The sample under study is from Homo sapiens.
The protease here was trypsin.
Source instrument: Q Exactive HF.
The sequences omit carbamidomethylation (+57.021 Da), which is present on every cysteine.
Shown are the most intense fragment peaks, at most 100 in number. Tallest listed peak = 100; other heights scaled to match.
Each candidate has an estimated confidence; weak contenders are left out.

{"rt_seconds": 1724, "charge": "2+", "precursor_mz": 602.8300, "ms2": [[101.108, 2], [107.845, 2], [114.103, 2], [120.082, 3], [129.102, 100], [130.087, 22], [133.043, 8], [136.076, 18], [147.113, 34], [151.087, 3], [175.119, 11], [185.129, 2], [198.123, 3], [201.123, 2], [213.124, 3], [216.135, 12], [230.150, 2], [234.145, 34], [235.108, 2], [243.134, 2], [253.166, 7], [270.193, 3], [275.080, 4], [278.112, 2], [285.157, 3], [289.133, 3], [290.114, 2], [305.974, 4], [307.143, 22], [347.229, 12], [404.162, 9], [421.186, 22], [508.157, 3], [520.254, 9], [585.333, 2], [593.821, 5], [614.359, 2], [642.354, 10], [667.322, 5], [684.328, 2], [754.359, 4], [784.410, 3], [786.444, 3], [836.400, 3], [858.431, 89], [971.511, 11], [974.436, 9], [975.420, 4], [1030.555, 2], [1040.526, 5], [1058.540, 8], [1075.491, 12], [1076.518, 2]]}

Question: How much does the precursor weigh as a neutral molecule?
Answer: 1203.645 Da, from (m/z − 1.00728) × 2.

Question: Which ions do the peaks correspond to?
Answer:
* 129.102 = y1-18
* 858.431 = b8
* 147.113 = y1
* 234.145 = y2
* 130.087 = y1-17
* 216.135 = y2-18
* 347.229 = y3
* 971.511 = b9
* 642.354 = b6
* 1058.540 = b10
* 253.166 = b2-17
* 593.821 = prec-18^2
* 270.193 = b2
* 836.400 = y8
* 614.359 = a6
* 201.123 = internal LS
* 1030.555 = a10
* 101.108 = imm(K)

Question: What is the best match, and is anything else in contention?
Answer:
1) LRVSGETDLSK - almost certain

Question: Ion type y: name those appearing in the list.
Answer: y1, y2, y3 and y8.